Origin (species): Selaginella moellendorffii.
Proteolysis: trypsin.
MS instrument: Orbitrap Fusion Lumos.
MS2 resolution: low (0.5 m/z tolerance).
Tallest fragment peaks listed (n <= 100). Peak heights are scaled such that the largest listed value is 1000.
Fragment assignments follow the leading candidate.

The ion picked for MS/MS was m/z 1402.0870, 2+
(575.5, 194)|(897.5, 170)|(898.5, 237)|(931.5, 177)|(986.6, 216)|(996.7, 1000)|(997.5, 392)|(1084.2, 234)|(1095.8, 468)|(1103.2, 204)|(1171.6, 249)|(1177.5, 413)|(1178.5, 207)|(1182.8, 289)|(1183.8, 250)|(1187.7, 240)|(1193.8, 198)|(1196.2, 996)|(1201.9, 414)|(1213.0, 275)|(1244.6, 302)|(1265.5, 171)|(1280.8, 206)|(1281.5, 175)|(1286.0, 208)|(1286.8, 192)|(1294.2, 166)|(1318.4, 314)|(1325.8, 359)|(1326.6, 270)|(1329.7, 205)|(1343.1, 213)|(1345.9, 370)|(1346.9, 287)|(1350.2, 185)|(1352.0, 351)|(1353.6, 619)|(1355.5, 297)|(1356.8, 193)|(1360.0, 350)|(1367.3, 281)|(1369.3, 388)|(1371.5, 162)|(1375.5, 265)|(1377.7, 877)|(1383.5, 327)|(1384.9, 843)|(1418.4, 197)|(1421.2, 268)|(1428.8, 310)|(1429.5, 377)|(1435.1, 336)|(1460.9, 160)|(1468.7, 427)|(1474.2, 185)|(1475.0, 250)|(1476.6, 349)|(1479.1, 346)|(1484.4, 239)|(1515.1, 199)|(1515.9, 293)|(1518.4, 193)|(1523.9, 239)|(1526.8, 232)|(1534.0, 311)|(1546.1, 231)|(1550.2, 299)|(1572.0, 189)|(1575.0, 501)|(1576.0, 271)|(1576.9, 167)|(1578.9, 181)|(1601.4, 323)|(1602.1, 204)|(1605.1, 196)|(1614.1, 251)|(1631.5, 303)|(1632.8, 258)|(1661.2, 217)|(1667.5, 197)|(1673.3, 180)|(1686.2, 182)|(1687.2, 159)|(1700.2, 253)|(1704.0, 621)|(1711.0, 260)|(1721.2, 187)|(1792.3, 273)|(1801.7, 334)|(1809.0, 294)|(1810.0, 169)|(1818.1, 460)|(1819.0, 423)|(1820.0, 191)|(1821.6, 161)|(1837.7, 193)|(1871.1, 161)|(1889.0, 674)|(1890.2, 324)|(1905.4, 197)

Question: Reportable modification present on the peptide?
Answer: No reportable modification.

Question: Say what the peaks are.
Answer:
* 575.5 = y5
* 996.7 = y8
* 1095.8 = y9
* 1182.8 = y10
* 1345.9 = y11
* 1460.9 = y12
* 1575.0 = y13
* 1704.0 = y14
* 1818.1 = y15
* 1889.0 = y16
* 986.6 = b8
* 898.5 = b7-NH3
* 1325.8 = b11-H2O
* 997.5 = y8+i
* 1183.8 = y10+i
* 1346.9 = y11+i
* 1576.0 = y13+i
* 1819.0 = y15+i
* 1890.2 = y16+i

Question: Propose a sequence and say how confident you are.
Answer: {"QWVWEGEANENDYSVYEETDPDK": "confident, 99%"}

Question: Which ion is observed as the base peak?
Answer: You are looking at y8 at m/z 996.7, which corresponds to the last 8 residues (YEETDPDK), charge 1+.

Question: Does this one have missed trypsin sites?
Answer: None present.

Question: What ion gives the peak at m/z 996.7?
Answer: m/z 996.7 is assigned as y8, that is, the last 8 residues (YEETDPDK), charge 1+.

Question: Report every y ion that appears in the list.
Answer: y5, y8, y9, y10, y11, y12, y13, y14, y15 and y16.